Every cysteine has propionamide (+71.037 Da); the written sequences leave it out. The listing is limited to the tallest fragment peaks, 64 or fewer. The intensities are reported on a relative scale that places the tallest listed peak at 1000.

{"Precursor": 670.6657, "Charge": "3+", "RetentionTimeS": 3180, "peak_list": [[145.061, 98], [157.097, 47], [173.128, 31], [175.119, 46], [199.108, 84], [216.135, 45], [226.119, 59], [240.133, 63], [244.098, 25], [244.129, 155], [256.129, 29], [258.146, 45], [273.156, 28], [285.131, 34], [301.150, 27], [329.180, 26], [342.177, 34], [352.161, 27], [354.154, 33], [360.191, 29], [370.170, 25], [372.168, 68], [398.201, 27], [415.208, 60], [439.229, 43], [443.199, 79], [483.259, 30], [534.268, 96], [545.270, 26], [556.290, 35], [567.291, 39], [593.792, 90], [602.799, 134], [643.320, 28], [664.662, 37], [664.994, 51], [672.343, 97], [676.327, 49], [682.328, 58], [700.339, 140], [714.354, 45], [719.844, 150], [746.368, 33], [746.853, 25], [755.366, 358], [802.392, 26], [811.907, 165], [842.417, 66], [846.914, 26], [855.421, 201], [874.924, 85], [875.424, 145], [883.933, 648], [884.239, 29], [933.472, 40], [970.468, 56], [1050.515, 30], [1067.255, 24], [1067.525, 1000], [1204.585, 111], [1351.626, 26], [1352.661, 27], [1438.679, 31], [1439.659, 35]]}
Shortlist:
1) SGVGSLASFHPQQFQYTR: 99%
Mods: none; Formula: C90H132N26O27; Calculated mass: 2008.9755 Da; Error: -0.1 ppm; Explained intensity: 81%; Bond coverage: 15 of 17; Source protein: Phytanoyl-CoA dioxygenase, peroxisomal (PHYH, O18778); Position in protein: 31-48; Residues the ladder does not order: S1-G2, Y16-T17
Assignments:
145.06  b2
157.10  int GV
175.12  y1
216.14  a3
226.12  b3-H2O
240.13  int GSL-H2O
244.13  b3
258.15  int GSL
273.16  a4
301.15  b4
329.18  int GSLA
354.15  int SFH-H2O
370.17  b5-H2O
372.17  int SFH
439.23  y3
483.26  b6-H2O
534.27  y8 2+
567.29  y4
593.79  y9-H2O 2+
602.80  y9 2+
664.66  prec-H2O 3+
664.99  prec-NH3 3+
676.33  y10 2+
714.35  y5
719.84  y11 2+
746.37  y12-H2O 2+
746.85  y12-NH3 2+
755.37  y12 2+
811.91  y13 2+
842.42  y6
846.91  y14-NH3 2+
855.42  y14 2+
874.92  y15-H2O 2+
875.42  y15-NH3 2+
883.93  y15 2+
933.47  y16 2+
970.47  y7
1067.53  y8
1204.59  y9
1438.68  y11

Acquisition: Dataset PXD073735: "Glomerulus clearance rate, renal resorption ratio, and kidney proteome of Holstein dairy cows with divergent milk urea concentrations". Sample origin: Bos taurus. Recorded for this sample: strain: German Holstein; material: kidney cortex and medulla; medium: total mixed ration, 15% crude protein. Protease for the digest: trypsin. Instrument for these spectra: Q Exactive HF.